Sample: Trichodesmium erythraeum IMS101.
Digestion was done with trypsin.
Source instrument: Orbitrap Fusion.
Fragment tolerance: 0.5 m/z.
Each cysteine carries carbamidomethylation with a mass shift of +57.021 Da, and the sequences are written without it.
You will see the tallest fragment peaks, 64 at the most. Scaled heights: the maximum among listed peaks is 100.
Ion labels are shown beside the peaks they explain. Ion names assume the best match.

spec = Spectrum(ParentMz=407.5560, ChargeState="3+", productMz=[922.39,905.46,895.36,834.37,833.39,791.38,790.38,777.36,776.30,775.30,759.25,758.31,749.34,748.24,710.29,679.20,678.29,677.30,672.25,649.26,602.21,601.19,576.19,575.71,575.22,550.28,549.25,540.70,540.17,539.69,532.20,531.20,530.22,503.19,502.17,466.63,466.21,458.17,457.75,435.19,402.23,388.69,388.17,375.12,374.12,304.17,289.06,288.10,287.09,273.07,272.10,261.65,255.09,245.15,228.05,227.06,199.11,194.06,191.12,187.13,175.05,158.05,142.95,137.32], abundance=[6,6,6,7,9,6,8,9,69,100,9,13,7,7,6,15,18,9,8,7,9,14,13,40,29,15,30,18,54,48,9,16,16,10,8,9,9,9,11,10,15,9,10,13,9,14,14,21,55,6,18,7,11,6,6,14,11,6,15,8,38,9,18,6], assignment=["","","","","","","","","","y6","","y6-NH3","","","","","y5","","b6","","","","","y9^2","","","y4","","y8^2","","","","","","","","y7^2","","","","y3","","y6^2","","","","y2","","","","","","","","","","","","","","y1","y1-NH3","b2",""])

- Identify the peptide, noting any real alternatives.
  AAFRPEFLNR [confident, 99%]